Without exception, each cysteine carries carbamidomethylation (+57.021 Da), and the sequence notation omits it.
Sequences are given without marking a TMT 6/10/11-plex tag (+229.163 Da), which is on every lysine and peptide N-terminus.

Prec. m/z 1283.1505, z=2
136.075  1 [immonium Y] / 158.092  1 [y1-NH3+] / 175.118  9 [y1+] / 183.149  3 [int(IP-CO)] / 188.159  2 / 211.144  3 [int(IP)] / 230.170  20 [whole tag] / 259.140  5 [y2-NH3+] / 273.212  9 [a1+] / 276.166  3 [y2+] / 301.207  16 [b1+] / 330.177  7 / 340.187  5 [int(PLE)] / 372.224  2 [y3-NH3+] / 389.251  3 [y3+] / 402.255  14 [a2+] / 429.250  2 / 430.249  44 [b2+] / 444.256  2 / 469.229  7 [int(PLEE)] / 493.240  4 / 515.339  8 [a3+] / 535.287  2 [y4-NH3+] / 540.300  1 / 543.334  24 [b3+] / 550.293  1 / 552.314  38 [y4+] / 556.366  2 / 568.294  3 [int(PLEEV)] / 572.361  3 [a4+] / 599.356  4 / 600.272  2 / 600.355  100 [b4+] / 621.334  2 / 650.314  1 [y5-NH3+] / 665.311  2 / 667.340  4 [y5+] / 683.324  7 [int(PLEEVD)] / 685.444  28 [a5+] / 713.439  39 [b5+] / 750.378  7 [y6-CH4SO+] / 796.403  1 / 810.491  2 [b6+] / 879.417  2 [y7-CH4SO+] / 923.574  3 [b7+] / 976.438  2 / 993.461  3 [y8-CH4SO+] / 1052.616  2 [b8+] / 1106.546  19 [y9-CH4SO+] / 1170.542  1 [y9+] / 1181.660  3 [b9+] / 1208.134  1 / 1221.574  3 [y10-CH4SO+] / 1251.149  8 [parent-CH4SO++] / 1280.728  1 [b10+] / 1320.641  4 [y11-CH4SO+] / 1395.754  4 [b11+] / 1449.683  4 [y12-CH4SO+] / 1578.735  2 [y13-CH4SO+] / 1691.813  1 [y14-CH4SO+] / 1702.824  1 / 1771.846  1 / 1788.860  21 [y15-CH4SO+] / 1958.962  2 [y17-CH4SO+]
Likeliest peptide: AELGIPLEEVDLNEM[Oxidation]DYLTR, 99%
Calculated mass: 2564.2883 Da | Error: -0.7 ppm | Backbone bonds with an ion: 16 of 19 | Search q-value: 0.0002 | Protein: Isopentenyl-diphosphate Delta-isomerase 1 (Idi1, P58044) | Protein positions: 114-133 | Taxon: Mus musculus

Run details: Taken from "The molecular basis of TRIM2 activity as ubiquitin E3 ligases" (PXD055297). Organisms in this study: Homo sapiens and Mus musculus. Conditions of this sample: method: TMT isobaric labelling, high pH reversed-phase fractionation, nanoLC-MS/MS DDA; fraction: fraction 10. Digestion of the proteins employed trypsin. MS/MS fragmentation: HCD.